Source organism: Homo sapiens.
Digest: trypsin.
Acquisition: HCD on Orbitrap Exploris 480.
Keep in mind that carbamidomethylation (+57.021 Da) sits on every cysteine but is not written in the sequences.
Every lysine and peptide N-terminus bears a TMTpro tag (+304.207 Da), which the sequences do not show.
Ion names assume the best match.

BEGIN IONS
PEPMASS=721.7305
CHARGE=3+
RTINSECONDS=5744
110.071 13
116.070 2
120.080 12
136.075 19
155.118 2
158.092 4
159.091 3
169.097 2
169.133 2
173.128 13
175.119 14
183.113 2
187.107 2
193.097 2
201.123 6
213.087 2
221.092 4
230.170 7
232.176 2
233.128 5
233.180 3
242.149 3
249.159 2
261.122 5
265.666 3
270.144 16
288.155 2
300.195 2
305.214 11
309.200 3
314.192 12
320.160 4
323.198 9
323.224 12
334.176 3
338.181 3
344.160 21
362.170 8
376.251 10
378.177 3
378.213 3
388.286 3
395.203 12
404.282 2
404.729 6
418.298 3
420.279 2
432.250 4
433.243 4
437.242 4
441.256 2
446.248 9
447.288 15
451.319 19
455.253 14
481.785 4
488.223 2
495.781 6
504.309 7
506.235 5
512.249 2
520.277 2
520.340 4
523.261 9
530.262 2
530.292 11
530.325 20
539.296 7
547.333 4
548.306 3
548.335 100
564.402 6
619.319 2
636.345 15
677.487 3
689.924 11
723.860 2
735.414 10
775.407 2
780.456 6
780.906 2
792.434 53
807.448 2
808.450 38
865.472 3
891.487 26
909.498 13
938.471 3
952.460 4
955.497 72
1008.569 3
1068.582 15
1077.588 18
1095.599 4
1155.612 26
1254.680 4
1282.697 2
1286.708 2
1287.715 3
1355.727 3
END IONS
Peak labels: {"imm(Y)": 136.075, "y1-NH3": 158.092, "internal VS-H2O": 169.097, "internal TV-CO": 173.128, "y1": 175.119, "internal TV-H2O": 183.113, "internal VS": 187.107, "internal YG-CO": 193.097, "internal TV": 201.123, "internal YG": 221.092, "internal PY-CO": 233.128, "internal IQ": 242.149, "internal PY": 261.122, "internal ATP": 270.144, "internal TVS": 288.155, "cleaved tag": 305.214, "internal YGV": 320.160, "internal IYG": 334.176, "y2": 338.181, "internal TPY-H2O": 344.160, "internal TPY": 362.170, "b1": 376.251, "y3-NH3": 378.177, "y3": 395.203, "internal IYGV": 433.243, "b2": 447.288, "y4-NH3": 506.235, "a3": 520.340, "y4": 523.261, "b3-H2O": 530.325, "b3": 548.335, "y5-NH3": 619.319, "y5": 636.345, "y6": 735.414, "y7-NH3": 775.407, "a5": 780.456, "y7": 792.434, "b5": 808.450, "b6-H2O": 891.487, "b6": 909.498, "y8-NH3": 938.471, "y8": 955.497, "b7": 1008.569, "y9": 1068.582, "b8-H2O": 1077.588, "b8": 1095.599, "y10": 1155.612, "y11": 1254.680, "y12": 1355.727}
Proposed peptide: AATPYTVSIYGVIQGYR, 0.99
Formula: C94[13C]7H156N22[15N]2O28; Theoretical neutral mass: 2162.1696 Da; Explained intensity: 72%; Bonds covered: 15 of 16; Protein's organism: Homo sapiens; Measured neutral mass: 2162.170 Da